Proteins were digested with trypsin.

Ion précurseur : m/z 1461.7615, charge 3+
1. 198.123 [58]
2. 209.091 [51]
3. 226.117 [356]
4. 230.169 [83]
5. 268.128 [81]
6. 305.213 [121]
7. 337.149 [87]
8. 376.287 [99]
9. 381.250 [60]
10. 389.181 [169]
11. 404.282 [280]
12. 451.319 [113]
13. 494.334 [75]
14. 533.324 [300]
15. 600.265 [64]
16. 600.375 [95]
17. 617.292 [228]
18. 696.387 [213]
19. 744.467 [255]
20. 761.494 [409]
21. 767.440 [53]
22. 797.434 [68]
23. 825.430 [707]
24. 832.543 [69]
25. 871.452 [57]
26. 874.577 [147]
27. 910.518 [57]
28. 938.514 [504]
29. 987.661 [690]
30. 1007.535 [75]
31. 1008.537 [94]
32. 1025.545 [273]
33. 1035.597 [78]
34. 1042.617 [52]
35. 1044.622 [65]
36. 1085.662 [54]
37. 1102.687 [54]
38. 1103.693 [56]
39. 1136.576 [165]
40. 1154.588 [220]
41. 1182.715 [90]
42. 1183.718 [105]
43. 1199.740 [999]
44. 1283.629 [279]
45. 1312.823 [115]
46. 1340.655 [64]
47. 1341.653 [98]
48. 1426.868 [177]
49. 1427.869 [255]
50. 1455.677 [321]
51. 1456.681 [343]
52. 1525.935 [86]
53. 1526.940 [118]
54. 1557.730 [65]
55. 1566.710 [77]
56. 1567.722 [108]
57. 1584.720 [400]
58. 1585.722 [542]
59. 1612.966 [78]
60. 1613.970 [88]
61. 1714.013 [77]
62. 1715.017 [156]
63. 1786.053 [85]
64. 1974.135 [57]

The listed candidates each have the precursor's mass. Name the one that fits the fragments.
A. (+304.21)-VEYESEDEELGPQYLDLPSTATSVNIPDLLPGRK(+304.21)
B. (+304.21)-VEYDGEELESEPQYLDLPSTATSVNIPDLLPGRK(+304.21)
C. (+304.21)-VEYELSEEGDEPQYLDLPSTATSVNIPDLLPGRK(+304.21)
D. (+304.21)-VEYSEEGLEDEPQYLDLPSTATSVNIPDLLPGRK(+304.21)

C
Number of matched b and y ions: 20 for A, 20 for B, 26 for C and 21 for D.

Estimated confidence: 99%
Fragment assignments:
451.319: y1
761.494: y4
381.250: y4^2
874.577: y5
987.661: y6
494.334: y6^2
1102.687: y7
1199.740: y8
600.375: y8^2
1312.823: y9
1426.868: y10
1525.935: y11
1612.966: y12
1714.013: y13
1035.597: y17^2
404.282: b1
533.324: b2
696.387: b3
825.430: b4
938.514: b5
1025.545: b6
1154.588: b7
1283.629: b8
1340.655: b9
1455.677: b10
1584.720: b11
744.467: y4-NH3
1085.662: y7-NH3
1182.715: y8-NH3
1007.535: b6-H2O
1136.576: b7-H2O
1566.710: b11-H2O
376.287: a1
797.434: a4
910.518: a5
198.123: int(PQ-CO)
226.117: int(PQ)
389.181: int(PQY)
617.292: int(PQYLD)
305.213: whole tag
1008.537: b6-H2O iso1
1103.693: y7 iso1
1183.718: y8-NH3 iso1
1341.653: b9 iso1
1427.869: y10 iso1
1456.681: b10 iso1
1526.940: y11 iso1
1567.722: b11-H2O iso1
1585.722: b11 iso1
1613.970: y12 iso1
1715.017: y13 iso1